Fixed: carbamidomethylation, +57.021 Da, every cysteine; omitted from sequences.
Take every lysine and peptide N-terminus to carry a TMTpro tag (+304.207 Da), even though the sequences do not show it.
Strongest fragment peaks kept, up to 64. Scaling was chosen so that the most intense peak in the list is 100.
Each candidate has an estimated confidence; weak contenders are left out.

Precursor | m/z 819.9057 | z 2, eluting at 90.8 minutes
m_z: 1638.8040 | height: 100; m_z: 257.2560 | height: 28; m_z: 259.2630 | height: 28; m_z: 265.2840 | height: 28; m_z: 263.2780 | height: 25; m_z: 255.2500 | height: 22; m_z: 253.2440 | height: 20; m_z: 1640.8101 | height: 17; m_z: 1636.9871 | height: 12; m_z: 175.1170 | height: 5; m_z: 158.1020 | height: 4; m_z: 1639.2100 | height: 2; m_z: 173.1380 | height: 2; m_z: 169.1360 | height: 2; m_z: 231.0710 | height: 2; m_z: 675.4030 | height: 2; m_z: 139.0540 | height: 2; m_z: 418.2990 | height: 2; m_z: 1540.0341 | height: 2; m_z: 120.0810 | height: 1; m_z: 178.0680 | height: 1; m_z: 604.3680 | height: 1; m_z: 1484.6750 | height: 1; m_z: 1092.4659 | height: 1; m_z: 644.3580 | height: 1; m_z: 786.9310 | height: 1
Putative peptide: LEGACCPVCLR
ID confidence: good, 90%
Other contenders: none close
Mods: only the fixed ones
Elemental formula: C61[13C]7H116N18[15N]2O20S3
Calculated mass: 1637.8012 Da
Error: -2.7 ppm
Taxon: Cricetulus griseus
Observed mass: 1637.797 Da
Order not shown by the fragments: P7-L10
Annotation: y1 (175.1170), b1 (418.2990), b3 (604.3680), y5 (644.3580), b4 (675.4030), y9 (1092.4659), precursor (1638.8040)

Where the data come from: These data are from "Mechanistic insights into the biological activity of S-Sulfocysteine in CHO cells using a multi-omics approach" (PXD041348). Organism(s): Cricetulus griseus. Conditions of this sample: run type: fraction series; strain: CHO-K1 GS; material: cells; extract: tryptic peptides, high pH reversed-phase fraction; fraction: fraction 3. Proteins were proteolysed with trypsin. These spectra were measured on timsTOF Pro.